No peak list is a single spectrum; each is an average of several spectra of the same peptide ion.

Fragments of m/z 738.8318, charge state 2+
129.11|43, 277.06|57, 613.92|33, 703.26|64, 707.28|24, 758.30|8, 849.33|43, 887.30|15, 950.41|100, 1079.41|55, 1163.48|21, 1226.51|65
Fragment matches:
y7 849.33
y8 +T 950.41
y9 +E 1079.41
y10 +F 1226.51
y10^2 613.92
y1-18 129.11
b6-17 758.30
Possible sequences:
  SYFETM(ox)PESELK	very likely
Chemical formula: C65H97N13O24S; Calculated monoisotopic mass: 1475.6490 Da

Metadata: The sample analysed here came from Zea mays. Dissociation method: HCD. Low-resolution MS/MS; allow 0.5 m/z on fragment masses.